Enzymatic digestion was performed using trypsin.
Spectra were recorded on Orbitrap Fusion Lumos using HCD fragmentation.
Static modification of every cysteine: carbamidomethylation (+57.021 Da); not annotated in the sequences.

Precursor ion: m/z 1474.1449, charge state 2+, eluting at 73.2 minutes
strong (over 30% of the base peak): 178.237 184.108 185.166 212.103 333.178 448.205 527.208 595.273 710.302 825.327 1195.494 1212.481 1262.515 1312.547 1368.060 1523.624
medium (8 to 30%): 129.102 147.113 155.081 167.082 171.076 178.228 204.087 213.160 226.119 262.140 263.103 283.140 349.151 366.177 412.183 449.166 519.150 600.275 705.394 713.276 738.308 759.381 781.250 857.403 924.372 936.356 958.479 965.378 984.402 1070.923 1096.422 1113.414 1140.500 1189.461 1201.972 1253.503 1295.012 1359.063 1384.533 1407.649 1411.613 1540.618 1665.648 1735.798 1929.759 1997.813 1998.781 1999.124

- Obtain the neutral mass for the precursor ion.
  A neutral mass of 2946.275 Da follows from (m/z − 1.00728) × 2.

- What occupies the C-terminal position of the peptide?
  Residue: lysine (K).

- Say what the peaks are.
  147.11	y1 +K
262.14	y2 +D
333.18	y3 +A
448.21	y4 +D
595.27	y5 +F
710.30	y6 +D
825.33	y7 +D
1113.41	y9 +CQ
1212.48	y10 +V
1384.53	y12 +GD
1540.62	y14 +GV
1997.81	y18
1262.52	y23^2+
1368.06	y25^2+ +PN
213.16	b2 +LV
1407.65	b13
1735.80	b17
129.10	y1-18
936.36	y8-17
1253.50	y23-18^2+
1359.06	y25-18^2+
185.17	a2
155.08	int(PG)
184.11	int(PN-28)
212.10	int(PN)
263.10	int(DF)
283.14	int(PGQ)
366.18	int(PNPG)
412.18	int(PGQE)
449.17	int(DFDA)
519.15	int(CQDD)
527.21	int(PGQED)

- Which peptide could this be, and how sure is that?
  LVPNPGQEDADRDGVGDVCQDDFDADK
Reliability: secure

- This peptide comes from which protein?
  Cartilage oligomeric matrix protein (COMP, P49747), residues 486 to 512.

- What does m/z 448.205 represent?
  The m/z 448.205 peak is y4, meaning the last 4 residues (DADK), charge 1+.

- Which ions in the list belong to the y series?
  y1, y2, y3, y4, y5, y6, y7, y9, y10, y12, y14, y18, y23 and y25.